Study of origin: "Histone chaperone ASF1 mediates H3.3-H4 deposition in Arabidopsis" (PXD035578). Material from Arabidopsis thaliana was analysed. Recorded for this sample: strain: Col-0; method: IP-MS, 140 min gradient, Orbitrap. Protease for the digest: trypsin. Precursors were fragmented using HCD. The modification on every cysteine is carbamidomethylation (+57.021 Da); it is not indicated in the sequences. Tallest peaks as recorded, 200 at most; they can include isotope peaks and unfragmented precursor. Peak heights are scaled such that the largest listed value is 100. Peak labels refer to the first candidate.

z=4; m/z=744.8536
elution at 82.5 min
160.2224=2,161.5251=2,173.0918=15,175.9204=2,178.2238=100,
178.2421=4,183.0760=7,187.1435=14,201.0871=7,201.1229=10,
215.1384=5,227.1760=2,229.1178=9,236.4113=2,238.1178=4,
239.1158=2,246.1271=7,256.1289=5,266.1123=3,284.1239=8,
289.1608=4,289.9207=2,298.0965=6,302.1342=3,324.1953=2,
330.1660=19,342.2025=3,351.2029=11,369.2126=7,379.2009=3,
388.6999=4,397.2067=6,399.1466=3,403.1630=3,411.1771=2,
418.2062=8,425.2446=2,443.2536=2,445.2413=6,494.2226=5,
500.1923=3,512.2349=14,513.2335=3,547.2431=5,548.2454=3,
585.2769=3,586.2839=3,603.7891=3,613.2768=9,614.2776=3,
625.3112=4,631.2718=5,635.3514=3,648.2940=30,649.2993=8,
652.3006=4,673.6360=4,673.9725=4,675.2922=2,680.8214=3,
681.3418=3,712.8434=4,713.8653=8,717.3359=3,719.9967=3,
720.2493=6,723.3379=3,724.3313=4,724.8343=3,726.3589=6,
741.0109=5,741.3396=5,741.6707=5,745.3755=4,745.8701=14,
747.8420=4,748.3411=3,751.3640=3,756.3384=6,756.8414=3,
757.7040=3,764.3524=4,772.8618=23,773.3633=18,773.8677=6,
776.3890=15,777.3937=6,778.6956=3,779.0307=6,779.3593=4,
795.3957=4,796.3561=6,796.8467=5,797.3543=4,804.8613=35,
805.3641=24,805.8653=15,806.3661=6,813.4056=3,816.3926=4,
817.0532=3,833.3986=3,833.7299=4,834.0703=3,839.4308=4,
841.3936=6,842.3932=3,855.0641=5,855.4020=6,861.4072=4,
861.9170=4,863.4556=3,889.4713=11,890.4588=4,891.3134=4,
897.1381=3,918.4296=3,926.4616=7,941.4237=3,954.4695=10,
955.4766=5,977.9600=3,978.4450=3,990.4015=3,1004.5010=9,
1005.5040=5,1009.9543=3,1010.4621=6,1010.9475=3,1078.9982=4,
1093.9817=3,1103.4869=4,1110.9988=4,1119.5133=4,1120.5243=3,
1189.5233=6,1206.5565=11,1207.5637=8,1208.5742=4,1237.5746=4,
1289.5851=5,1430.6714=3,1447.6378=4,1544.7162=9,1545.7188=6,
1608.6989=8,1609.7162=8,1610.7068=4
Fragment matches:
- 289.1608: y2
- 418.2062: y3
- 547.2431: y4
- 648.2940: y5
- 776.3890: y6
- 388.6999: y6^2
- 889.4713: y7
- 445.2413: y7^2
- 1004.5010: y8
- 1119.5133: y9
- 1206.5565: y10
- 603.7891: y10^2
- 756.3384: y13^2
- 1608.6989: y14
- 804.8613: y14^2
- 861.4072: y15^2
- 941.4237: y16^2
- 1009.9543: y17^2
- 673.6360: y17^3
- 1110.9988: y19^2
- 741.0109: y19^3
- 778.6956: y20^3
- 816.3926: y21^3
- 201.0871: b2
- 302.1342: b3
- 631.2718: y5-17
- 1189.5233: y10-17
- 1544.7162: y14-64
- 772.8618: y14-64^2
- 796.3561: y14-17^2
- 1078.9982: y19-64^2
- 183.0760: b2-18
- 284.1239: b3-18
- 397.2067: b4-18
- 512.2349: b5-18
- 625.3112: b6-18
- 1237.5746: b11-18
- 977.9600: b18-18^2
- 173.0918: a2
- 238.1178: int PSA-18
- 256.1289: int PSA
- 330.1660: int TLD
- 342.2025: int LDI
- 369.2126: int IPSA
- 399.1466: int THC
- 403.1630: int PSAM[Oxidation]
- 443.2536: int TLDI
- 500.1923: int TTHC
- 513.2335: b5-18+i
- 548.2454: y4+i
- 649.2993: y5+i
- 673.9725: y17^3+i
- 741.3396: y19^3+i
- 741.6707: y19^3+2i
- 756.8414: y13^2+i
- 773.3633: y14-64^2+i
- 773.8677: y14-64^2+2i
- 777.3937: y6+i
- 779.0307: y20^3+i
- 779.3593: y20^3+2i
- 805.3641: y14^2+i
- 805.8653: y14^2+2i
- 806.3661: y14^2+3i
- 1005.5040: y8+i
- 1010.4621: y17^2+i
- 1120.5243: y9+i
- 1207.5637: y10+i
- 1208.5742: y10+2i
- 1545.7188: y14-64+i
Proposed sequence: EATLDILTTHCIPSAM[Oxidation]SDDLKTEERN
Reliability: 0.99
Modifications: oxidation on M16
Molecular formula: C122H202N34O48S2
Calculated mass: 2975.3852 Da
Error: +0.0 ppm
Matched intensity: 54%
Cleavages seen: 19 of 25
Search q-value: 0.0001